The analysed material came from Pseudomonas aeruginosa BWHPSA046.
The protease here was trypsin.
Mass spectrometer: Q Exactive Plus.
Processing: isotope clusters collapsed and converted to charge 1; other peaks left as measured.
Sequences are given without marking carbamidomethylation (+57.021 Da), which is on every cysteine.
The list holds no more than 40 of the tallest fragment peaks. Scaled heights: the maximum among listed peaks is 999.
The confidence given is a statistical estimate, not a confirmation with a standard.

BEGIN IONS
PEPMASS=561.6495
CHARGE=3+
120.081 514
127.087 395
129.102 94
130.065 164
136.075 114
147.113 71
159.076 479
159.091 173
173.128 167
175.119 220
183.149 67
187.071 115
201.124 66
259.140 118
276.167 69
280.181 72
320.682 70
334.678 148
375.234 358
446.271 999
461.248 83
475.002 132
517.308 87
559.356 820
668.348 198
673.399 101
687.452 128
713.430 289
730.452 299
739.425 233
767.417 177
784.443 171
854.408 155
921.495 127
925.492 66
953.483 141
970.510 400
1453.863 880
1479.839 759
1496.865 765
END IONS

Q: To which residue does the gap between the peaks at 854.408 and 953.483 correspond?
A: Measured gap 99.075 versus residue mass 99.068: a match to valine (V).

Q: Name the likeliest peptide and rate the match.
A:
  DAPIRDWVK[Carbamyl]LAVTR, high, 90%

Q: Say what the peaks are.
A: 159.076 (a2); 159.091 (immonium W); 173.128 (int VT-28); 175.119 (y1); 187.071 (b2); 201.124 (int VT); 259.140 (y2-17); 276.167 (y2); 280.181 (y5^2); 375.234 (y3); 446.271 (y4); 559.356 (y5); 668.348 (int PIRDW); 713.430 (y6-17); 730.452 (y6); 767.417 (int PIRDWV); 854.408 (b7); 925.492 (a8); 953.483 (b8); 1479.839 (y12-17); 1496.865 (y12)